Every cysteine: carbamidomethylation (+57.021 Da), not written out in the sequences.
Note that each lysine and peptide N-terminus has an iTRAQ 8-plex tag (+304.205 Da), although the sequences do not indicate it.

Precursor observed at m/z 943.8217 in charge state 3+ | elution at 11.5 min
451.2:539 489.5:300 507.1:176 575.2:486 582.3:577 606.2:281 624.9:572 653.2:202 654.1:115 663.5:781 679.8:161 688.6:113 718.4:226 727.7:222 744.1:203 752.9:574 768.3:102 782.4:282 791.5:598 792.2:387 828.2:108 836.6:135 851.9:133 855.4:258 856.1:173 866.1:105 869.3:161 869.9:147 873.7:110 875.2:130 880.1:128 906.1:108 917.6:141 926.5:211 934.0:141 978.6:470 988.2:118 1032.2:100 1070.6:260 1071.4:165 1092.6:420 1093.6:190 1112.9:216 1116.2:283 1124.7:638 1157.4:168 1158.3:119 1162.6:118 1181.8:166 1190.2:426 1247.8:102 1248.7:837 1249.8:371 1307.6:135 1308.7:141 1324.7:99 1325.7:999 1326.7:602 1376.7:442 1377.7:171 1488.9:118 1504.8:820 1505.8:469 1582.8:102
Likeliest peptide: TTVGESVNGVQQPASSQSDAMK - very high
Modified residues: only the fixed ones
Calculated monoisotopic mass: 2828.4436 Da
Precursor mass error: -0.1 ppm
Intensity explained: 73%
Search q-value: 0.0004
Species: Saccharomyces cerevisiae
Measured neutral mass: 2828.443 Da
Peaks accounted for:
1325.7  y10
1248.7  b10
1504.8  b12
663.5  b4 or y10^2+
1124.7  b20^2+
1326.7  y10 isotope
791.5  y12^2+
582.3  y2
752.9  b12^2+
624.9  b10^2+
451.2  y1
978.6  b7
1505.8  b12 isotope
1376.7  b11
1190.2  b21^2+
1092.6  b8
1249.8  b10 isotope
782.4  y12-18^2+
1070.6  y7
855.4  y5
718.4  y11-18^2+
727.7  y11^2+
1112.9  y19^2+
926.5  y15^2+
744.1  b12-18^2+
1093.6  b8 isotope
1377.7  b11 isotope
1071.4  y7 isotope
679.8  b11-18^2+
869.9  y14^2+
917.6  y15-18^2+
1308.7  y10-17
1307.6  y10-18
988.2  b17^2+
768.3  y4

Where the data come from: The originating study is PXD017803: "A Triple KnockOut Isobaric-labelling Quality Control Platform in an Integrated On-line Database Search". Organism(s): Saccharomyces cerevisiae. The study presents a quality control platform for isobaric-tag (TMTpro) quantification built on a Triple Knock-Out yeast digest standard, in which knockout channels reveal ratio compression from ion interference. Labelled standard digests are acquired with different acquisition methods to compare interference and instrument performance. The protease here was trypsin. The method of fragmentation was CID. MS2 resolution: low (0.5 m/z tolerance).